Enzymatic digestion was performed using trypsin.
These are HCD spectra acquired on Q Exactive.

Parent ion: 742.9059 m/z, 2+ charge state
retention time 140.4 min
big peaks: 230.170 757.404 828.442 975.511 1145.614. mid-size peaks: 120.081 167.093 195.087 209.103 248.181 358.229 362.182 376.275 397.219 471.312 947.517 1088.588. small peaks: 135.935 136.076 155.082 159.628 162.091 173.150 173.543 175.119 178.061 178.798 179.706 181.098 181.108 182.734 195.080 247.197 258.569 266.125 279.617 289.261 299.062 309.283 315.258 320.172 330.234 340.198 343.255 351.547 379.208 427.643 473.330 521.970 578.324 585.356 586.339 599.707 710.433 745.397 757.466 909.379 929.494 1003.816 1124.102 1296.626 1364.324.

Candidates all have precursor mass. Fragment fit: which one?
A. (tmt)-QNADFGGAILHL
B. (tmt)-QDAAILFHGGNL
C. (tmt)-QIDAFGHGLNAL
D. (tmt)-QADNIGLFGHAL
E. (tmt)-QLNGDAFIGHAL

E ((tmt)-QLNGDAFIGHAL). Ion matches (b and y): 1 for A, 3 for B, 4 for C, 6 for D and 10 for E.

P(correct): 99%
Peaks accounted for:
  120.081 immonium F
  167.093 int(GH-CO)
  181.108 int(HA-CO)
  195.087 int(GH)
  209.103 int(HA)
  230.170 intact tag
  266.125 int(GHA)
  330.234 a1
  340.198 y3
  358.229 b1
  379.208 y4-H2O
  397.219 y4
  471.312 b2
  585.356 b3
  757.404 b5
  828.442 b6
  947.517 a7
  975.511 b7
  1088.588 b8
  1145.614 b9